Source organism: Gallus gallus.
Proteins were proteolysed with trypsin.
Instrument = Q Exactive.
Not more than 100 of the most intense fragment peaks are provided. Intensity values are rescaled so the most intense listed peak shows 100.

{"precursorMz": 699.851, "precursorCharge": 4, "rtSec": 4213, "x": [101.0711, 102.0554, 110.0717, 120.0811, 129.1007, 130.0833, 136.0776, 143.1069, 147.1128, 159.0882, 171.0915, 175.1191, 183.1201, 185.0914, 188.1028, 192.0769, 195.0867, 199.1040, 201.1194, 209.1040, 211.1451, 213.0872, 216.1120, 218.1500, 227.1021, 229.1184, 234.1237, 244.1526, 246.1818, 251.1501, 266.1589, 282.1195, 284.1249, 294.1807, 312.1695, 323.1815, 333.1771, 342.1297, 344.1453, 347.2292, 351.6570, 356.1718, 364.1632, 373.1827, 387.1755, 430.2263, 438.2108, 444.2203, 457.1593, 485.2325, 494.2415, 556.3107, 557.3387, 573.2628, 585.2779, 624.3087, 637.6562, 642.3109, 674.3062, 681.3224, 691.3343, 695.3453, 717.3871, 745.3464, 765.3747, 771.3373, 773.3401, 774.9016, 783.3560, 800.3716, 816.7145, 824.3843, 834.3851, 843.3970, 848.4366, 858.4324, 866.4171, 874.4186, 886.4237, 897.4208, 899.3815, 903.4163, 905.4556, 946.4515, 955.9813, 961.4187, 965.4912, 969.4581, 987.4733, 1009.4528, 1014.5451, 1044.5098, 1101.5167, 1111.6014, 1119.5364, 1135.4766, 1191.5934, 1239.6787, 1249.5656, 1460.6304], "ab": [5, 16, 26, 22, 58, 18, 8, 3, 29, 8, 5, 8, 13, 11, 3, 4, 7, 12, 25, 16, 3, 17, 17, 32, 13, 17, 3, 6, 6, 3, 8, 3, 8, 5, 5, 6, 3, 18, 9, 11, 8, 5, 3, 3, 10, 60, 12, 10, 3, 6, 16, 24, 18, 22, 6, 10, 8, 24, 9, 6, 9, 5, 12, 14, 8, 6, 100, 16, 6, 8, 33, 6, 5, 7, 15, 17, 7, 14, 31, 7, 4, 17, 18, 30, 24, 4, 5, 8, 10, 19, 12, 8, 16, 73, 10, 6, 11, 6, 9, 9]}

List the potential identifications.
RSEAEEAITNFN[Deamidated]GHKPPGSSEPITVK (confidence 0.95)

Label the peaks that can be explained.
102.0554 -> immonium E | 110.0717 -> immonium H | 120.0811 -> immonium F | 129.1007 -> y1-18 | 147.1128 -> y1 | 195.0867 -> internal GH | 211.1451 -> internal PI | 227.1021 -> internal EP | 246.1818 -> y2 | 266.1589 -> internal HK | 323.1815 -> internal GHK | 347.2292 -> y3 | 351.6570 -> b6^2+ | 373.1827 -> b3 | 387.1755 -> b7^2+ | 438.2108 -> internal N[Deamidated]GHK | 444.2203 -> b4 | 485.2325 -> b9-18^2+ | 494.2415 -> b9^2+ | 556.3107 -> y11^2+ | 573.2628 -> b5 | 637.6562 -> y18^3+ | 695.3453 -> prec-18^4+ | 717.3871 -> y14^2+ | 745.3464 -> a7 | 773.3401 -> b7 | 774.9016 -> y15^2+ | 834.3851 -> b15-18^2+ | 843.3970 -> b15^2+ | 848.4366 -> y16^2+ | 858.4324 -> a8 | 886.4237 -> b8 | 905.4556 -> y17^2+ | 955.9813 -> y18^2+ | 969.4581 -> b9-18 | 987.4733 -> b9 | 1014.5451 -> y10 | 1101.5167 -> b10 | 1111.6014 -> y11 | 1239.6787 -> y12

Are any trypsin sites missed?
1 altogether: after R1.

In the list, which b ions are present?
b3, b4, b5, b6, b7, b8, b9, b10 and b15.

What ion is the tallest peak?
That's b7 at m/z 773.3401, in other words the first 7 residues (RSEAEEA), charge 1+.

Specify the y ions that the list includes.
y1, y2, y3, y10, y11, y12, y14, y15, y16, y17 and y18.